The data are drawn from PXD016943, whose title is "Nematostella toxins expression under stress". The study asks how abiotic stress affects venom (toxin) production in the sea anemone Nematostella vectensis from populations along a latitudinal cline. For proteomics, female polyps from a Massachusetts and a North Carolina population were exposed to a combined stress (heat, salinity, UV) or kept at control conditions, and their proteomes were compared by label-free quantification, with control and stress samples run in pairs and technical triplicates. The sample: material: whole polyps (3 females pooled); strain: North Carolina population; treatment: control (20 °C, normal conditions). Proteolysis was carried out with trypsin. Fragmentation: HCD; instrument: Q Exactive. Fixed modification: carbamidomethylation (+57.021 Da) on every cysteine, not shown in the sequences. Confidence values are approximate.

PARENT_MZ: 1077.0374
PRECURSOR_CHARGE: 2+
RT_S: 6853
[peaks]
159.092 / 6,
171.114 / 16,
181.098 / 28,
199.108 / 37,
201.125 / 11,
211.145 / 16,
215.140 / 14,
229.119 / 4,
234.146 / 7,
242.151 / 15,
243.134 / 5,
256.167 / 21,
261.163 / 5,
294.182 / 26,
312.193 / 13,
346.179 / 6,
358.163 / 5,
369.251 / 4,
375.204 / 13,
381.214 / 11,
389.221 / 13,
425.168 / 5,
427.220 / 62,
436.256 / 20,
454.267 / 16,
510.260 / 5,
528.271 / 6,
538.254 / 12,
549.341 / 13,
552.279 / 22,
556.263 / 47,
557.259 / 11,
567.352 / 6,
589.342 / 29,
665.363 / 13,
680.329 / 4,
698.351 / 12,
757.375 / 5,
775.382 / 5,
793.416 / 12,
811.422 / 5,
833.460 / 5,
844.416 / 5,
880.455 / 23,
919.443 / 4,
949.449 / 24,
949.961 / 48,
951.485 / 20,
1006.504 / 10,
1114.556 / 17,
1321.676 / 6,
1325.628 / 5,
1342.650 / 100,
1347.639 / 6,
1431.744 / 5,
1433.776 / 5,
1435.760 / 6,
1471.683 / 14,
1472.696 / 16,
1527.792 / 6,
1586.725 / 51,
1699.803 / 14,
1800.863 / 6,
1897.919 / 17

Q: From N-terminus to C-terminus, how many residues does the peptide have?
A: A total of 20 residues.

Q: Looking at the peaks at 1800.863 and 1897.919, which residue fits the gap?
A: Here the gap is 97.056, a match for proline (P) with its residue mass of 97.053.

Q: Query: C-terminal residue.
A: Lysine, i.e. K.

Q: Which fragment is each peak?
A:
234.146	y2
381.214	y3
552.279	y5
665.363	y6
793.416	y7
880.455	y8
951.485	y9
1114.556	y10
1342.650	y12
1471.683	y13
1586.725	y14
1699.803	y15
1800.863	y16
1897.919	y17
949.449	y17++
256.167	b3
454.267	b5
567.352	b6
811.422	b8
1325.628	y12-NH3
436.256	b5-H2O
549.341	b6-H2O
171.114	int LG
181.098	int PT-H2O
199.108	int PT
201.125	int ID-CO
211.145	int LP
215.140	int TI
229.119	int ID
242.151	int QL
294.182	int LPT-H2O
312.193	int LPT
358.163	int IDE
427.220	int PTID
556.263	int PTIDE
1472.696	y13 iso1

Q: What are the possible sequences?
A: AALPTIDEPMYASQLGNFSK
Estimated confidence: very high